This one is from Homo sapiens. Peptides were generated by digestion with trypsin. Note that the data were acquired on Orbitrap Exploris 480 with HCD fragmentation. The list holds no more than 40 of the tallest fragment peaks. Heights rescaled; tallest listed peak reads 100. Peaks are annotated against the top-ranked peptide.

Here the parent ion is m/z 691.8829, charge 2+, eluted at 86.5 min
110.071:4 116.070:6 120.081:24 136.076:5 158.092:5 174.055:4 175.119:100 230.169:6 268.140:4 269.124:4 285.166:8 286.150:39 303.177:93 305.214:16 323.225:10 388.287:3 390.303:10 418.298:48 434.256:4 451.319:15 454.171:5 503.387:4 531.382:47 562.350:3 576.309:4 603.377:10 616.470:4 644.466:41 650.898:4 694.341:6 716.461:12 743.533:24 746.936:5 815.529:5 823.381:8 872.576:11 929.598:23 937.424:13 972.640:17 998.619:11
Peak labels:
y1: 175.12
y2: 303.18
y3: 454.17
b1: 418.30
b2: 531.38
b3: 644.47
b4: 743.53
b5: 872.58
b6: 929.60
y1-NH3: 158.09
y2-H2O: 285.17
y2-NH3: 286.15
a1: 390.30
a2: 503.39
a3: 616.47
intact tag: 305.21
Matches:
* [TMTpro]-LIIVEGC[Trioxidation]QR (prob. 90%)
Modified residues: a TMTpro tag on the N-terminus and trioxidation on C7
Molecular formula: C52[13C]7H104N14[15N]2O19S
Theoretical neutral mass: 1381.7560 Da
Precursor error: -3.4 ppm
Bond coverage: 8 of 8
Neutral mass: 1381.751 Da
Order not fixed by the main ion series: none